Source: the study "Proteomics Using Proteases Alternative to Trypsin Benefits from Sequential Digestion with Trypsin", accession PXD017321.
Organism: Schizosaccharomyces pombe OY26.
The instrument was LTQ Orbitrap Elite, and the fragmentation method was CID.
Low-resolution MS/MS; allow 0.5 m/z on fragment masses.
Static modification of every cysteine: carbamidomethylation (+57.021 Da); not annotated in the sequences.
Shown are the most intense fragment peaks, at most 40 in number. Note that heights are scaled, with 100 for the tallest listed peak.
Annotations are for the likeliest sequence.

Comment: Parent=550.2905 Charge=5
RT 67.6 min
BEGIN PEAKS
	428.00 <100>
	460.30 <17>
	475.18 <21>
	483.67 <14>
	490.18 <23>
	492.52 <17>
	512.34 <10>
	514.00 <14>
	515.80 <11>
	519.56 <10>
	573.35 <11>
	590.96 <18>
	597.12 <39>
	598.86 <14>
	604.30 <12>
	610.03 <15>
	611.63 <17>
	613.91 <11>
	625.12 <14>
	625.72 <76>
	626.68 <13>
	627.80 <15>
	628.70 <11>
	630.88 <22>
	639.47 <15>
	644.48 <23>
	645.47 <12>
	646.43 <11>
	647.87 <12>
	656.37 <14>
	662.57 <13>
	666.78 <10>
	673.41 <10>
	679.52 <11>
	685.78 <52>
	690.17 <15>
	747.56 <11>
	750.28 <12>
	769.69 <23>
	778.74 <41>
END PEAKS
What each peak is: y11²⁺ 625.72, y12²⁺ 690.17, y13²⁺ 747.56, b12²⁺ 627.80, b13²⁺ 685.78, b15²⁺ 778.74
Sequences that fit:
1) DLRETVAKVNAGDEGITSEDMKKKI: fairly confident, 90%
Modifications: none
Error: -0.4 ppm
Share of listed intensity explained: 26%
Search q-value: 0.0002
Protein's organism: Schizosaccharomyces pombe